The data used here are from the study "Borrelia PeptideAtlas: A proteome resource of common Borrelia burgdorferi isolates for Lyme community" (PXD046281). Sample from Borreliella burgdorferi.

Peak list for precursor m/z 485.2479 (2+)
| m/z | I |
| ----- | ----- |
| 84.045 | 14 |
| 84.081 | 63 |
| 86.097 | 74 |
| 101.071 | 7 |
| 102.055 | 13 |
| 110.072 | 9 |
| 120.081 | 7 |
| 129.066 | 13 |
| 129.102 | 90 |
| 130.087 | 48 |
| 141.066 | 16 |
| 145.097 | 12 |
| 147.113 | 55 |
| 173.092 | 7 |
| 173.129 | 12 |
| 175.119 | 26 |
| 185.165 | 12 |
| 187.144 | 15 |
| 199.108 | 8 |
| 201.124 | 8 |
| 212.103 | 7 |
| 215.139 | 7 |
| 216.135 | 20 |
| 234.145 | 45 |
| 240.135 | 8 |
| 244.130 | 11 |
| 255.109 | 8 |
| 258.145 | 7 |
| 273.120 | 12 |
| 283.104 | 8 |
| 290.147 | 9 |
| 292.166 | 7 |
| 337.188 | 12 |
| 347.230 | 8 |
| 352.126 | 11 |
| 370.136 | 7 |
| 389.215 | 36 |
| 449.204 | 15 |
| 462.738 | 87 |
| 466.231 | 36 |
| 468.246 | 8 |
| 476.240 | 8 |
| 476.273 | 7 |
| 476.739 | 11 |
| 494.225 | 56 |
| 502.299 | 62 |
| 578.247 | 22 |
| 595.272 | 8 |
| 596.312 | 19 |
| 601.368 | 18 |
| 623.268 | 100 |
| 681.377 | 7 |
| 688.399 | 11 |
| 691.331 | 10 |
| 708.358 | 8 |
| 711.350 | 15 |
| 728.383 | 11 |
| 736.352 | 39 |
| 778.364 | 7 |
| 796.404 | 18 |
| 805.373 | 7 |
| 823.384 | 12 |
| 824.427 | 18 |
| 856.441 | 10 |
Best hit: (+42.01)-ASSYATLSK (0.99)
Modified residues: acetylation on the N-terminus | Theoretical neutral mass: 968.4815 Da | Precursor error: -0.2 ppm | Matched intensity: 45% | Cleavages seen: 4 of 8 | Precursor neutral mass: 968.481 Da | Stretches of unproven order: S2-T6
Fragment matches:
84.08 K-17 immonium
86.10 L/I immonium
129.10 y1-18
130.09 y1-17
147.11 y1
173.09 a2
216.14 y2-18
234.15 y2
347.23 y3
476.24 p-18^2
476.74 p-17^2
595.27 a6
623.27 b6
708.36 a7
736.35 b7
805.37 b8-18
823.38 b8
856.44 y8